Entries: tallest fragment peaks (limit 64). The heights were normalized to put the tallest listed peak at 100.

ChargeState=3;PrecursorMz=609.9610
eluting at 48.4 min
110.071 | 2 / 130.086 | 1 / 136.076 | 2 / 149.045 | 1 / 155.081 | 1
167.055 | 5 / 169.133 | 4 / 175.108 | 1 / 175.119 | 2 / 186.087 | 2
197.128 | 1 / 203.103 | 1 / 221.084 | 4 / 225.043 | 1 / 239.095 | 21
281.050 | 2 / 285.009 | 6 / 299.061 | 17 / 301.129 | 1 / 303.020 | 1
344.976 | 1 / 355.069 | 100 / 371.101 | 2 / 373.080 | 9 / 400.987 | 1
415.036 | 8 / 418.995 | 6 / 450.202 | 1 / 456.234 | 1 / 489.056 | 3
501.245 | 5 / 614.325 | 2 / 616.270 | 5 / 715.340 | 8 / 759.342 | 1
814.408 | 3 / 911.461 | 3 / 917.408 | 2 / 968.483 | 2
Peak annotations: {"y(1) +R": 175.12, "y(3) +YY": 501.25, "y(4) +D": 616.27, "y(5) +V": 715.34, "y(6) +V": 814.41, "y(7) +P": 911.46, "y(7)++": 456.23, "y(8) +G": 968.48, "b(2) +TT": 203.10, "b(6)": 759.34, "b(8) +TG": 917.41, "b(8)-H2O++": 450.20, "a(2)": 175.11, "Imm-H": 110.07, "Imm-Y": 136.08}
Best hit: TTYHQQTGPVVDYYR [secure]
PTMs: none; Monoisotopic mass: 1826.8588 Da; Precursor mass error: +1.3 ppm; Intensity explained: 17%; Cleavages seen: 9 of 14; Taxon: Phaffia rhodozyma; Observed mass: 1826.861 Da; Specificity: one end was not made by the enzyme; Order taken from the database: Y3-Q6

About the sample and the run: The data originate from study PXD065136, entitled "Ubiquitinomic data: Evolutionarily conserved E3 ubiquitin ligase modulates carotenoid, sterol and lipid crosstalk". Source organism: Phaffia rhodozyma. Sample conditions: strain: CBS 6938; genotype: wild type; material: cells; time: 12 h culture; extract: K-ε-GG ubiquitin remnant peptide enrichment. enzyme=trypsin. The mass spectrometer used was Q Exactive HF-X, with HCD as the fragmentation method.